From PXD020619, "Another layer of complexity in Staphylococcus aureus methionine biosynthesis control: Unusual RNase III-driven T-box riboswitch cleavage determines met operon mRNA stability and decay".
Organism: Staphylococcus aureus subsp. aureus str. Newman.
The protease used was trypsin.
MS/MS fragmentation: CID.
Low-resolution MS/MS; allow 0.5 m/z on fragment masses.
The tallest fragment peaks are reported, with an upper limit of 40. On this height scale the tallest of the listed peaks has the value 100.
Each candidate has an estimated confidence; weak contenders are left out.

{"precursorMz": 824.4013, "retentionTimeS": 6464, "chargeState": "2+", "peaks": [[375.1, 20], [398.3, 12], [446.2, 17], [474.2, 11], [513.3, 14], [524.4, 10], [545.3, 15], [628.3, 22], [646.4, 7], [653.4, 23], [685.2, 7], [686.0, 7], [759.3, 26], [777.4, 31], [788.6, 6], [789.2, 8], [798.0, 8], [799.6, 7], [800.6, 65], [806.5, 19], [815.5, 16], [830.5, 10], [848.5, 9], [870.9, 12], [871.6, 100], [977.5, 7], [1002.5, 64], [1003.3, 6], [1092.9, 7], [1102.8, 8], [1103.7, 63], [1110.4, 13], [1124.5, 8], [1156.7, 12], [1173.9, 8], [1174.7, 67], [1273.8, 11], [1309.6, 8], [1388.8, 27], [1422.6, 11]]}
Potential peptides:
* VC[Carbamidomethyl]DVATMAFENAIAK[Label:13C(6)15N(2)] (99%)
Formula: C64[13C]6H114N16[15N]2O23S2
Calculated monoisotopic mass: 1646.7888 Da
Mass error: -0.4 ppm
Share of listed intensity explained: 82%
Backbone bonds with an ion: 11 of 14
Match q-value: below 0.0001
Taxon: Staphylococcus aureus
Measured neutral mass: 1646.788 Da
Order not shown by the fragments: V1-C2, N11-A12, A14-K15
Peak assignments: 375.1 b3 | 446.2 a4 | 474.2 b4 | 524.4 y5 | 545.3 b5 | 628.3 b6-H2O | 646.4 b6 | 653.4 y6 | 759.3 b7-H2O | 777.4 b7 | 800.6 y7 | 815.5 precursor-H2O 2+ | 830.5 b8-H2O | 848.5 b8 | 871.6 y8 | 977.5 b9-H2O | 1002.5 y9 | 1103.7 y10 | 1124.5 b10 | 1156.7 y11-H2O | 1174.7 y11 | 1273.8 y12 | 1309.6 b12 | 1388.8 y13 | 1422.6 b13